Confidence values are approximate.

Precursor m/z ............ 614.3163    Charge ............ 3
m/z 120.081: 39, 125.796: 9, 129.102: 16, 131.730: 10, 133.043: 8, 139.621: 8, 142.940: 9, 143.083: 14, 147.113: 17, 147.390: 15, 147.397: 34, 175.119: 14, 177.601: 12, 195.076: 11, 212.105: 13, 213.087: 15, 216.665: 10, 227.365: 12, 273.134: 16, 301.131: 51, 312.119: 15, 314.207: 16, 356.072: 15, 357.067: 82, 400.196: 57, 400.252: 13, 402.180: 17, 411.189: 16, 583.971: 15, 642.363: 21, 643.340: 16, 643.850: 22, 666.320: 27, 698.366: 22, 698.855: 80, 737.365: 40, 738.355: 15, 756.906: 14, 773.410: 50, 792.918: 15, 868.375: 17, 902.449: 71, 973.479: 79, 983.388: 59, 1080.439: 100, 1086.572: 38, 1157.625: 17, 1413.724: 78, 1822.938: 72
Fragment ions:
| m/z | ion |
|---|---|
| 147.113 | y1 |
| 642.363 | y5 |
| 773.410 | y6 |
| 902.449 | y7 |
| 973.479 | y8 |
| 1086.572 | y9 |
| 1157.625 | y10 |
| 643.340 | y11++ |
| 1413.724 | y12 |
| 756.906 | y13++ |
| 129.102 | y1-H2O |
| 698.366 | y12-H2O++ |
| 698.855 | y12-NH3++ |
| 312.119 | b3-NH3 |
| 411.189 | b4-NH3 |
| 666.320 | b6-H2O |
| 737.365 | b7-H2O |
| 738.355 | b7-NH3 |
Peptide: QEAVQQALAEMQNRPK
Estimated confidence: 0.99
Modified residues: none
Chemical formula: C76H129N25O26S
Precursor error: +0.5 ppm
Measured neutral mass: 1839.927 Da
Order taken from the database: Q1-A3, Q12-P15

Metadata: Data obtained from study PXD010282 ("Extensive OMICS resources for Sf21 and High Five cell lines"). The study covers Spodoptera frugiperda and Trichoplusia ni. Experimental condition: strain: High Five; material: cells; extract: tryptic peptides, high pH reversed-phase prefractionated; method: MaxQuant Andromeda peak list, HCD FTMS. The digesting enzyme was trypsin. Processing: isotope clusters collapsed and converted to charge 1; other peaks left as measured.